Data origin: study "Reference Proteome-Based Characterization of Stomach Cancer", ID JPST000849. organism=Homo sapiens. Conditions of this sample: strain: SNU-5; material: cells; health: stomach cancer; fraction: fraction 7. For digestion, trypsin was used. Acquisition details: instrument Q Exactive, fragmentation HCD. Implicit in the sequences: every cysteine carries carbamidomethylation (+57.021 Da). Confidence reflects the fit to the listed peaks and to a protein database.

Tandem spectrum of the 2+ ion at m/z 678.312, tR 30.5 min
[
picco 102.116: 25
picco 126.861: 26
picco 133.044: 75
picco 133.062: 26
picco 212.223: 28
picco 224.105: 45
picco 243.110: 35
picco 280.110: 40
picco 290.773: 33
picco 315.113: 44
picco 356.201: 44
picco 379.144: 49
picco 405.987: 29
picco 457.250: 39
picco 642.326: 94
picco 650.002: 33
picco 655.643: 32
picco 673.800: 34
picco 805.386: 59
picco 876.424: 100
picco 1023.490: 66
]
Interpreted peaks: 356.20: y4; 457.25: y5; 642.33: y7; 805.39: y8; 876.42: y9; 1023.49: y10; 315.11: b3-H2O; 379.14: int CFA; 133.04: imm. C(cam)
Proposed sequence: ATCFAYGQTGSGK[+8.0142] [near certain, 99%]
Modified residues: a heavy SILAC label on K13
Chemical formula: C51[13C]6H86N14[15N]2O20S
Backbone bonds with an ion: 6 of 12
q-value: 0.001